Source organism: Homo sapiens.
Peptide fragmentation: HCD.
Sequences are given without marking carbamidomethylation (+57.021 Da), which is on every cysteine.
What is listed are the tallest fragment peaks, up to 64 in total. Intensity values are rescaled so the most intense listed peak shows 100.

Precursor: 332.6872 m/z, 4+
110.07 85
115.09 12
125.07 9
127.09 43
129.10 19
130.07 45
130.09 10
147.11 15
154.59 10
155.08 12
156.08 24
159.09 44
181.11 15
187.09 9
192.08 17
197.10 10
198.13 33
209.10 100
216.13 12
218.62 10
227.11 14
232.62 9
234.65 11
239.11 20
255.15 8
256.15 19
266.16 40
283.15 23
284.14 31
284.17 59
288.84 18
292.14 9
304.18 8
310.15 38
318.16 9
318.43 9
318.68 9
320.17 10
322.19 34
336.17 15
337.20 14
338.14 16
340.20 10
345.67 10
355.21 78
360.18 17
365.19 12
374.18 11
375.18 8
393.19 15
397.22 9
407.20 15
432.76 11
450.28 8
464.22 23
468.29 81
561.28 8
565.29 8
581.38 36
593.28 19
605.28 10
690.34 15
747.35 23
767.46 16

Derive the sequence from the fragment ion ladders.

Converting the precursor at m/z 332.6872 (4+) to neutral mass gives 1326.720 Da.

Take water plus a proton (19.018) as the start and read the y series from the C-terminus:
y1 147.11: +128.09 = K
y2 284.17: +137.06 = H
y3 355.21: +71.04 = A
y4 468.29: +113.08 = L/I
y5 581.38: +113.09 = L/I
y6 767.46: +186.08 = W
Last y -> MH+ (whole peptide): 560.27 = an unread stretch

b ions, from the N-terminus, starting at a proton (1.007):
b2 155.08: +154.07 = maybe G + P; order not shown
b4 393.19: +238.11 = maybe H + T; order not shown
b5 464.22: +71.03 = A
b6 561.28: +97.06 = P
b7 747.35: +186.07 = W

Combined: {154.07}{238.11}APWLLAHK. These steps give only the mass of each gap. Mass does not tell L from I, so L stands for either.

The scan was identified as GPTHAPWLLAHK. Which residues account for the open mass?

GP weighs 154.074, for the gap of 154.07.
TH weighs 238.107, for the gap of 238.11.
The whole peptide comes to 1326.720 Da, against 1326.720 measured.

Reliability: almost certain
Marked peaks: y1 147.11, y2 284.17, y3 355.21, y4 468.29, y4^2 234.65, y5 581.38, y6 767.46, y7^2 432.76, y7^3 288.84, y11^4 318.43, b2 155.08, b4 393.19, b4^2 197.10, b5 464.22, b6 561.28, b7 747.35, b7^2 374.18, y1-H2O 129.10, y1-NH3 130.09, y2-H2O 266.16, y3-H2O 337.20, y4-H2O 450.28, b4-H2O 375.18, a2 127.09, a4 365.19, HA-CO internal 181.11, HA internal 209.10, TH internal 239.11, PW-CO internal 256.15, PW internal 284.14, THA-H2O internal 292.14, THA internal 310.15, PTH-H2O internal 318.16, LAH internal 322.19, PTH internal 336.17, PWL internal 397.22, PTHA internal 407.20, PTHAPW internal 690.34, immonium H 110.07, immonium W 159.09, y11^4 iso1 318.68